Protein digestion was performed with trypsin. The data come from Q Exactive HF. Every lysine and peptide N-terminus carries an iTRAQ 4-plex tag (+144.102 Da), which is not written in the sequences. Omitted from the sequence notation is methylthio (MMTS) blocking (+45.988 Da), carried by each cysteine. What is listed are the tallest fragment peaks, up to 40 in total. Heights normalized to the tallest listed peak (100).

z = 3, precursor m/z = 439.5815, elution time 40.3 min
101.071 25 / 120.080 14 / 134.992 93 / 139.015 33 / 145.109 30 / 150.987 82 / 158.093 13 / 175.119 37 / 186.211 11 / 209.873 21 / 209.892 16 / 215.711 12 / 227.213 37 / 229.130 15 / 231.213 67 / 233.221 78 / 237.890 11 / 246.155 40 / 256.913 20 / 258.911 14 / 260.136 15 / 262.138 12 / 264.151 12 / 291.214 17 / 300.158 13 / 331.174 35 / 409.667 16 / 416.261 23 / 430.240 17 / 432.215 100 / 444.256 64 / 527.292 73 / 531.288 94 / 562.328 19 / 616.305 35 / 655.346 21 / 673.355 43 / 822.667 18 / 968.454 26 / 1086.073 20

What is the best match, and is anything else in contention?
DAITQIVGEAR
Confidence: 99%
Alternatives: none found

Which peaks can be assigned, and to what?
y1 = 175.119 | y2 = 246.155 | y4 = 432.215 | y5 = 531.288 | b1 = 260.136 | b2 = 331.174 | b3 = 444.256 | b5 = 673.355 | y1-NH3 = 158.093 | y2-NH3 = 229.130 | b4-H2O = 527.292 | b5-H2O = 655.346 | a3 = 416.261 | imm. Q = 101.071 | whole tag = 145.109

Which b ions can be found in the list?
b1, b2, b3 and b5.

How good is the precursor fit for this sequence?
Calc. m/z 439.5812, error +0.7 ppm.

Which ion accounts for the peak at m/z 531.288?
The peak at m/z 531.288 is the ion y5, which here means the last 5 residues (VGEAR), charge 1+.

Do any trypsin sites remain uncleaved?
No missed sites.